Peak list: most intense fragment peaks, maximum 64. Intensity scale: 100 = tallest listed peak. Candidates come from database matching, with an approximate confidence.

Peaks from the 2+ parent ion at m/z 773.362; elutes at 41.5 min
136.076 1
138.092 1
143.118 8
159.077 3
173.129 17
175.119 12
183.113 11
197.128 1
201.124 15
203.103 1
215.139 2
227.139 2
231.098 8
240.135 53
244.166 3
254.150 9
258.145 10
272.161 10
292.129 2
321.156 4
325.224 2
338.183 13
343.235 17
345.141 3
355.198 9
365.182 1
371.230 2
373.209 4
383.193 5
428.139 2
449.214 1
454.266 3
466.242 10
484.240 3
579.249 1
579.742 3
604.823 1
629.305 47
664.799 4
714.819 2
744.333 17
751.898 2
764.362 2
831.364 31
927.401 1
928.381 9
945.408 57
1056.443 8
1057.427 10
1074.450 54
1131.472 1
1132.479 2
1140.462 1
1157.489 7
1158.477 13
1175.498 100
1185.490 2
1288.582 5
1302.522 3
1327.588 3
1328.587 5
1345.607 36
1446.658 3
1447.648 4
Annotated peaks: 175.119 -> y1+; 338.183 -> y2+; 466.242 -> y3+; 629.305 -> y4+; 744.333 -> y5+; 831.364 -> y6+; 945.408 -> y7+; 1074.450 -> y8+; 1175.498 -> y9+; 1288.582 -> y10+; 1345.607 -> y11+; 1446.658 -> y12+; 201.124 -> b2+; 258.145 -> b3+; 371.230 -> b4+; 321.156 -> y2-NH3+; 449.214 -> y3-NH3+; 927.401 -> y7-H2O+; 928.381 -> y7-NH3+; 1056.443 -> y8-H2O+; 1057.427 -> y8-NH3+; 1157.489 -> y9-H2O+; 1158.477 -> y9-NH3+; 579.249 -> y9-H2O++; 579.742 -> y9-NH3++; 1327.588 -> y11-H2O+; 1328.587 -> y11-NH3+; 664.799 -> y11-NH3++; 714.819 -> y12-H2O++; 183.113 -> b2-H2O+; 240.135 -> b3-H2O+; 454.266 -> b5-H2O+; 173.129 -> a2+; 343.235 -> a4+; 764.362 -> precursor-H2O++; 159.077 -> int. TG; 197.128 -> int. LT-H2O; 203.103 -> int. TE-CO; 215.139 -> int. LT; 231.098 -> int. TE; 254.150 -> int. TGL-H2O; 272.161 -> int. TGL; 292.129 -> int. YQ; 345.141 -> int. TEN; 373.209 -> int. TGLT; 136.076 -> immonium Y
Ranked matches:
* VTGLTENSDYQYR | almost certain
PTMs: none
Chemical formula: C66H100N18O25
Matched intensity: 92%
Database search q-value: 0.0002
Protein match: Titin (Ttn, A2ASS6)
Precursor neutral mass: 1544.709 Da
Residues the ladder does not order: none

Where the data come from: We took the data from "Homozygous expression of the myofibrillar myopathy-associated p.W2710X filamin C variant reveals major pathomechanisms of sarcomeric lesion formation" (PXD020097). The analysed material came from Mus musculus. Experimental condition: material: soleus muscle fiber sarcoplasm, laser-microdissected; extract: tryptic digest. Protein cleavage by trypsin. Spectra were acquired on Q Exactive.